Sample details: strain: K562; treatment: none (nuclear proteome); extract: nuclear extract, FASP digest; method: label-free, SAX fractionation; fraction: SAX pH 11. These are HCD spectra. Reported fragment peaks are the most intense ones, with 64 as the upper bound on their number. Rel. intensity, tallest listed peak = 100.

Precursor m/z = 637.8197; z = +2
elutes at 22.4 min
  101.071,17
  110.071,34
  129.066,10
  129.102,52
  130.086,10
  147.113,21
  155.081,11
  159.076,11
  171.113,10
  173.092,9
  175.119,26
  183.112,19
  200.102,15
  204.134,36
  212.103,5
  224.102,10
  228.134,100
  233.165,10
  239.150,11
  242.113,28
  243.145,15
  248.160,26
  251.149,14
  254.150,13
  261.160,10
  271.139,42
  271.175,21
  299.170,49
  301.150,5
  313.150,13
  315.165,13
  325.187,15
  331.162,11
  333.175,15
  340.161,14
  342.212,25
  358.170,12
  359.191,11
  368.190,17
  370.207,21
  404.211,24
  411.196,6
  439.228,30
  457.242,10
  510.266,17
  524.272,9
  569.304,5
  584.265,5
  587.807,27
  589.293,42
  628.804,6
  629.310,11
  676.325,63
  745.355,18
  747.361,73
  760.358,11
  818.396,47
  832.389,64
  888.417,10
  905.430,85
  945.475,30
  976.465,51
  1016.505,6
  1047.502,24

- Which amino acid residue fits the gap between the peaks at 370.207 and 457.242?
  The residue mass of serine (S) is 87.032, which matches the gap of 87.035.

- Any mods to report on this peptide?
  No, there is none to report.

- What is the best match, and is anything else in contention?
  1) GAVAASAASGQAEGK (firm, 99%)

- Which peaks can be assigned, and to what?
  m/z 101.071: a2
m/z 129.066: b2
m/z 129.102: y1-H2O
m/z 130.086: y1-NH3
m/z 147.113: y1
m/z 159.076: internal AS
m/z 171.113: internal AV
m/z 200.102: internal QA
m/z 204.134: y2
m/z 228.134: b3
m/z 271.175: a4
m/z 299.170: b4
m/z 301.150: internal AASA
m/z 315.165: y3-H2O
m/z 333.175: y3
m/z 342.212: a5
m/z 370.207: b5
m/z 404.211: y4
m/z 439.228: b6-H2O
m/z 457.242: b6
m/z 510.266: b7-H2O
m/z 589.293: y6
m/z 629.310: prec-NH3++
m/z 676.325: y7
m/z 747.361: y8
m/z 818.396: y9
m/z 905.430: y10
m/z 976.465: y11
m/z 1047.502: y12

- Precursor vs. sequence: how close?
  The deviation from the calculated m/z of 637.8204 is -1.1 ppm.

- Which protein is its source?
  SAFB-like transcription modulator (SLTM, Q9NWH9), residues 6 to 20.

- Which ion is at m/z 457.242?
  The ion at m/z 457.242 is b6, corresponding to the first 6 residues (GAVAAS), charge 1+.